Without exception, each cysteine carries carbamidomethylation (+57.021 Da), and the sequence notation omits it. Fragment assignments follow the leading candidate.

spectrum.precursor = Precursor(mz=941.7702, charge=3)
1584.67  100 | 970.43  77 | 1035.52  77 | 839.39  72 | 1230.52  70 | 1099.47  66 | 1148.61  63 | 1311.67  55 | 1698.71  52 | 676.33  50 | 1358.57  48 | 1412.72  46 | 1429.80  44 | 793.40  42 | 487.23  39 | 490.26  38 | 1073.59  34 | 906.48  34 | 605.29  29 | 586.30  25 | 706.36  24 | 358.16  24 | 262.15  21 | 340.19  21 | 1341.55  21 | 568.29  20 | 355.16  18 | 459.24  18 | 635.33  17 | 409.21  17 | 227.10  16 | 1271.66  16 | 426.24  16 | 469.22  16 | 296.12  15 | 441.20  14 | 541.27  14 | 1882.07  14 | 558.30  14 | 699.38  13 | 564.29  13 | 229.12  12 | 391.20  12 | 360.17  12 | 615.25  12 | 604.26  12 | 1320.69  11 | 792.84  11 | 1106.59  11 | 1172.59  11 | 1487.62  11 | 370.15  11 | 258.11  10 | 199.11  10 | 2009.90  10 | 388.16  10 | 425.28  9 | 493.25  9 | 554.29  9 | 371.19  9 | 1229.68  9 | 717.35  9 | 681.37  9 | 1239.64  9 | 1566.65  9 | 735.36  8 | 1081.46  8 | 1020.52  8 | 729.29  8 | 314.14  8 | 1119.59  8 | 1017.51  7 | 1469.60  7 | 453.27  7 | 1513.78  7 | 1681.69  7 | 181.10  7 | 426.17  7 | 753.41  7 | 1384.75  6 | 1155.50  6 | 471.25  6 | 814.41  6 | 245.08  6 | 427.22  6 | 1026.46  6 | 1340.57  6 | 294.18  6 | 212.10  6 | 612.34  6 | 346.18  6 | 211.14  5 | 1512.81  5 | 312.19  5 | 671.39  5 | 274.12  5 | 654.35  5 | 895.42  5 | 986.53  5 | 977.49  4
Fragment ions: 262.15 (y2 +SR), 391.20 (y3 +E), 490.26 (y4 +V), 605.29 (y5 +D), 676.33 (y6 +A), 839.39 (y7 +Y), 970.43 (y8 +M), 1099.47 (y9 +E), 1230.52 (y10 +M), 1358.57 (y11 +Q), 1487.62 (y12 +E), 1584.67 (y13 +P), 792.84 (y13²⁺), 1698.71 (y14 +N), 2009.90 (y17 +PTI), 388.16 (b4), 487.23 (b5 +V), 586.30 (b6 +V), 699.38 (b7 +I), 814.41 (b8 +D), 1239.64 (b12), 1081.46 (y9-H2O), 1340.57 (y11-H2O), 1341.55 (y11-NH3), 1469.60 (y12-H2O), 1566.65 (y13-H2O), 1681.69 (y14-NH3), 370.15 (b4-H2O), 469.22 (b5-H2O), 568.29 (b6-H2O), 681.37 (b7-H2O), 360.17 (a4), 459.24 (a5), 558.30 (a6), 671.39 (a7), 181.10 (int(PT-H2O)), 199.11 (int(PT)), 212.10 (int(NP)), 227.10 (int(PE)), 229.12 (int(ID)), 258.11 (int(EQ)), 274.12 (int(SW)), 296.12 (int(DPT-H2O)), 314.14 (int(DPT)), 355.16 (int(PEQ)), 426.24 (int(PTIN)), 427.22 (int(IDPT)), 615.25 (int(PEQME))
Candidates, best first: {"GGSWVVIDPTINPEQMEMYADVESR": "firm, 99%"}
Modifications: none; Chemical formula: C122H187N31O42S2; Theoretical neutral mass: 2822.2891 Da; Precursor error: -0.1 ppm; Backbone bonds with an ion: 18 of 24; Source protein: Acetyl-CoA carboxylase, mitochondrial (HFA1, P32874); Protein positions: 2043-2067; Precursor neutral mass: 2822.289 Da; Residues the ladder does not order: G1-W4, P9-I11, S24-R25

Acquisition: Sample from Saccharomyces cerevisiae. The sample: material: affinity pull-down eluate. Digestion was done with trypsin. Measurements were performed with Orbitrap Fusion Lumos as the instrument. Multiply charged fragments may be listed at their singly charged m/z, since the data were charge-deconvoluted.